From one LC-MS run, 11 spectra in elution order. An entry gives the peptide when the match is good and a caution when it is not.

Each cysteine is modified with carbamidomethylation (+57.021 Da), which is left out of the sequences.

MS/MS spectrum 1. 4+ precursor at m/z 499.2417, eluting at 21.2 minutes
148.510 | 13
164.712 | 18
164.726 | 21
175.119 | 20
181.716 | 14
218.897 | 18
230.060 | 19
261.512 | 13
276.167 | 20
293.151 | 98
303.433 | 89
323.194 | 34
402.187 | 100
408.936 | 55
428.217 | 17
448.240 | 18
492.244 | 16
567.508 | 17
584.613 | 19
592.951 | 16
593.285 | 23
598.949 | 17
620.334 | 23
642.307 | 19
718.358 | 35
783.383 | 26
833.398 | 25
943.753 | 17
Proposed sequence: AGAETESAKGQQSEKSETR 0.90
Peak identities: 175.119 = y1; 276.167 = y2; 492.244 = y4; 620.334 = y5; 718.358 = y13^2; 833.398 = y15^2; 598.949 = y16^3

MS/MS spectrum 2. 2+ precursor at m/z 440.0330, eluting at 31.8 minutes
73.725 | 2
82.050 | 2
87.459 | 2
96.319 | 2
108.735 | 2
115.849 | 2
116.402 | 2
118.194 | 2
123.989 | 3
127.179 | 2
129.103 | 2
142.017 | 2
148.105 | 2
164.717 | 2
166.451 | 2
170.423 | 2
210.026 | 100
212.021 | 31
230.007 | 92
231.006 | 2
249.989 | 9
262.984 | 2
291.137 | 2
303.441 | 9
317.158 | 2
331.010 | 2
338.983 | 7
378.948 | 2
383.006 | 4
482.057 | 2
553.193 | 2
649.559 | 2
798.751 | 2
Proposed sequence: none found

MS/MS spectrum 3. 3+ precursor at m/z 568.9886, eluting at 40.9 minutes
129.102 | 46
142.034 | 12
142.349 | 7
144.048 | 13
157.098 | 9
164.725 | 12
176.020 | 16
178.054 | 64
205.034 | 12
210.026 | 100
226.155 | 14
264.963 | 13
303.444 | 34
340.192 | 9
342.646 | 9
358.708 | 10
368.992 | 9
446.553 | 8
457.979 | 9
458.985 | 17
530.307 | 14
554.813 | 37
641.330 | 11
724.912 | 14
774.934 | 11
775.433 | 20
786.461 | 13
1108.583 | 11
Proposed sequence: GVTGGPKPPQKQGAGGIR 0.60
Peak identities: 530.307 = y6; 786.461 = y8; 554.813 = y11^2; 774.934 = y16^2; 157.098 = b2; 129.102 = a2; 775.433 = y16^2 isotope

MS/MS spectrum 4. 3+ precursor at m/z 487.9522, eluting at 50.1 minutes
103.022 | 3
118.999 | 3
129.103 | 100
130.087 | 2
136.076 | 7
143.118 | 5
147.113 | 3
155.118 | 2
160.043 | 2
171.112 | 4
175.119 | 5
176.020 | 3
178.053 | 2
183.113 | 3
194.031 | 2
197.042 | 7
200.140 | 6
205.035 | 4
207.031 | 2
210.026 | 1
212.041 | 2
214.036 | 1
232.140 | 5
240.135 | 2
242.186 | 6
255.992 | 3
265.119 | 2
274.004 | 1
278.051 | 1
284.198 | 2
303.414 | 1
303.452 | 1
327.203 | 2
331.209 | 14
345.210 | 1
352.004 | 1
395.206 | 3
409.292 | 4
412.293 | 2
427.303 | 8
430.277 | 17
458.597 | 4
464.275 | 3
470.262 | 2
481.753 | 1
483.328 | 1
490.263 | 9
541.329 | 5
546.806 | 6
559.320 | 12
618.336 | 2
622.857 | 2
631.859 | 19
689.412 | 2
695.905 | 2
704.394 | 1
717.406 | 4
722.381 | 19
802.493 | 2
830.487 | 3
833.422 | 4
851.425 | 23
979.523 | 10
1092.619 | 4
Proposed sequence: AKGLLKEYEVVGR 0.99
Protein's organism: Drosophila virilis
Peak identities: 175.119 = y1; 232.140 = y2; 331.209 = y3; 430.277 = y4; 559.320 = y5; 722.381 = y6; 851.425 = y7; 979.523 = y8; 490.263 = y8^2; 546.806 = y9^2; 631.859 = y11^2; 695.905 = y12^2; 464.275 = y12^3; 200.140 = b2; 483.328 = b5; 833.422 = y7-H2O; 481.753 = y8-NH3^2; 622.857 = y11-H2O^2; 183.113 = b2-NH3; 240.135 = b3-NH3; 143.118 = internal-GL-CO; 171.112 = internal-GL; 242.186 = internal-LK; 284.198 = internal-GLL; 412.293 = internal-KGLL; 136.076 = immonium Y

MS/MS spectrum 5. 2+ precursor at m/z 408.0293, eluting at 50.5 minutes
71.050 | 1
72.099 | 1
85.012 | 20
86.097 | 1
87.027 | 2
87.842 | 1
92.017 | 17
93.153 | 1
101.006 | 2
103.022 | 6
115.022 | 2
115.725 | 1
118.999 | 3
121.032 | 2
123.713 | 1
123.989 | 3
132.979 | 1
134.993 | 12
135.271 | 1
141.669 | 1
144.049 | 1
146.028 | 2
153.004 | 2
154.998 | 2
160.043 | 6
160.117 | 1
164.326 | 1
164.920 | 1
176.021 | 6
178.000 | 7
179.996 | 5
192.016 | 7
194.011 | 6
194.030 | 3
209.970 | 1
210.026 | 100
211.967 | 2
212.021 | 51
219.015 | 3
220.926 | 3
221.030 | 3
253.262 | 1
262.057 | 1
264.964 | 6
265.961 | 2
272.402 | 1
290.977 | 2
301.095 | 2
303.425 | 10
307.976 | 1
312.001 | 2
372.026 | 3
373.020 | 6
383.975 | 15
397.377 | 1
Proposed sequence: unidentified

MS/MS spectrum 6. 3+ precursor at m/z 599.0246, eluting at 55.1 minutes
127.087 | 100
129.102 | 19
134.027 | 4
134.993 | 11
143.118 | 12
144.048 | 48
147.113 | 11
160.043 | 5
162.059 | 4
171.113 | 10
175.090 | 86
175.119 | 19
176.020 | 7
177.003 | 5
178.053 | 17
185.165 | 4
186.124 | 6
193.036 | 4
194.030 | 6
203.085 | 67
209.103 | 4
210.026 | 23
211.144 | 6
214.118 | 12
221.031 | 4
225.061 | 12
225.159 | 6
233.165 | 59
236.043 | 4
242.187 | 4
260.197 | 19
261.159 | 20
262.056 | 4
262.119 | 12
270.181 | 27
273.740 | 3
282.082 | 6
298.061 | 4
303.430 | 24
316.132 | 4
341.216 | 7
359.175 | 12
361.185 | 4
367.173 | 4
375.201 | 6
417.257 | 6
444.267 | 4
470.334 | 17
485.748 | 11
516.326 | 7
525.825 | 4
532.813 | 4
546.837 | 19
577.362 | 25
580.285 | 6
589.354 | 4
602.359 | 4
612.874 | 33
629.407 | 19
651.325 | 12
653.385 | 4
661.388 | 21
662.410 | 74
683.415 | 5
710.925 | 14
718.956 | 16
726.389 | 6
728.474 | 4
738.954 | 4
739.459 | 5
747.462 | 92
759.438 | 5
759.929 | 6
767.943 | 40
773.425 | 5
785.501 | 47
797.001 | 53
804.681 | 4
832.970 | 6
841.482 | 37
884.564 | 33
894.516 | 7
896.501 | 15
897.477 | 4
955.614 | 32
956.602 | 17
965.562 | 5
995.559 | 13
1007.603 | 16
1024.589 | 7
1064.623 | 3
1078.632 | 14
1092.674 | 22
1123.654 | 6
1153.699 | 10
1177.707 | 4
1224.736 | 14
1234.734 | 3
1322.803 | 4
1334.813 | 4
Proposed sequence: AMVGIVAGGGRIDKPILK 0.99
Protein's organism: Drosophila virilis
Peak identities: 147.113 = y1; 260.197 = y2; 470.334 = y4; 1153.699 = y11; 577.362 = y11^2; 1224.736 = y12; 612.874 = y12^2; 662.410 = y13^2; 718.956 = y14^2; 747.462 = y15^2; 797.001 = y16^2; 203.085 = b2; 359.175 = b4; 129.102 = y1-H2O; 242.187 = y2-H2O; 738.954 = y15-NH3^2; 759.438 = b16-H2O^2; 759.929 = b16-NH3^2; 175.090 = a2; 270.181 = internal-VGI; 341.216 = internal-GIVA; 739.459 = y15-NH3^2 isotope

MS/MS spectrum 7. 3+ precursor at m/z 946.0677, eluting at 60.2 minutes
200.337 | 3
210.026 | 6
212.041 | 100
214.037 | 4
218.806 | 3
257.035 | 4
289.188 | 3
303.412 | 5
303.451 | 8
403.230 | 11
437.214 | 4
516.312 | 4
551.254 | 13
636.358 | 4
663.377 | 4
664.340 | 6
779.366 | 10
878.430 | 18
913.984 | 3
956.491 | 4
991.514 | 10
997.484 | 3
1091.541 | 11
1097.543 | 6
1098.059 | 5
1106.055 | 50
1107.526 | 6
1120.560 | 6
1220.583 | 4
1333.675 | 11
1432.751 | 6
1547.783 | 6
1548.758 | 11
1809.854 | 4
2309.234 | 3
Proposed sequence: no peptide assigned

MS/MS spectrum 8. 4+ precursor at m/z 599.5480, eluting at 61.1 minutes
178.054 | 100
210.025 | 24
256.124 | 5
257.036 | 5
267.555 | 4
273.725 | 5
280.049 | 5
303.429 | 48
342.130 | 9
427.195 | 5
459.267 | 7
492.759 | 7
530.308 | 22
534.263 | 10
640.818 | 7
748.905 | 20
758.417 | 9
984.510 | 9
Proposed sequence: HKFVEPDVDVNMPEDLAGNLR 0.90
Protein's organism: Drosophila virilis
Peak identities: 459.267 = y4; 530.308 = y5; 758.417 = y7; 984.510 = y9; 492.759 = y9^2; 534.263 = b9^2; 640.818 = b11^2; 342.130 = internal-EPD

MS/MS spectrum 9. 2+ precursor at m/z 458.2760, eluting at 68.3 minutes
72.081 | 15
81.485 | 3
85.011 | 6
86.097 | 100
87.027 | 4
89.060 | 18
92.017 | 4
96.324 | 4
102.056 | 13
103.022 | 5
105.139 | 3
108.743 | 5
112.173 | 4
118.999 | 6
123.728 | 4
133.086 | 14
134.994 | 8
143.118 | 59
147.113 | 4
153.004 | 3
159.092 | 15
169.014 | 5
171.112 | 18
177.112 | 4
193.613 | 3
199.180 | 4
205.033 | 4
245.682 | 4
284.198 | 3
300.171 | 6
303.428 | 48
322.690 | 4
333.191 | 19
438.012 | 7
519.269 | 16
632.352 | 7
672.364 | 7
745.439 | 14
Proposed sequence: GLLLWWK 0.80
Peak identities: 147.113 = y1; 333.191 = y2; 519.269 = y3; 632.352 = y4; 745.439 = y5; 171.112 = b2; 284.198 = b3; 143.118 = a2; 300.171 = internal-LW; 86.097 = immonium L/I; 159.092 = immonium W

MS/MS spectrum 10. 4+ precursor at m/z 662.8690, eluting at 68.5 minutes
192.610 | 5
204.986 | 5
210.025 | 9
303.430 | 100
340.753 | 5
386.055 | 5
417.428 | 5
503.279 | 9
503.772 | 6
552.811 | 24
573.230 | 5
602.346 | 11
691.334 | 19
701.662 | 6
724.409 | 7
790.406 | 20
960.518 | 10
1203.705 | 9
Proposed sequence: ELIRVHGAEVVPFLQGLVTNDVSR 0.90
Protein's organism: Drosophila virilis
Peak identities: 691.334 = y6; 790.406 = y7; 960.518 = y9; 503.279 = b9^2; 552.811 = b10^2; 1203.705 = b11; 602.346 = b11^2; 724.409 = b13^2

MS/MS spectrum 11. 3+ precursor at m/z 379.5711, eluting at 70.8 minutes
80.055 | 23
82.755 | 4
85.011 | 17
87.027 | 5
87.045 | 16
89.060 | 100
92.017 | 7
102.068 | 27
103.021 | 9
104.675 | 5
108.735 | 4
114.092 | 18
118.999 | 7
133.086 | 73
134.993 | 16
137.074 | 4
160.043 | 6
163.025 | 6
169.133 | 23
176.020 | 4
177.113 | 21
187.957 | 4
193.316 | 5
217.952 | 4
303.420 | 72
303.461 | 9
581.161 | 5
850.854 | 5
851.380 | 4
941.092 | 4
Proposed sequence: not identified

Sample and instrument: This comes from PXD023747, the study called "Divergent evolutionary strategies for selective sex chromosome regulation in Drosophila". The sample was sourced from Drosophila virilis. Recorded for this sample: treatment: FLAG pull-down of MSL2vir-FLAG; extract: anti-FLAG affinity purification, on-bead tryptic digest. The proteins had been digested by trypsin. Spectra were acquired by HCD fragmentation; the instrument was Q Exactive HF.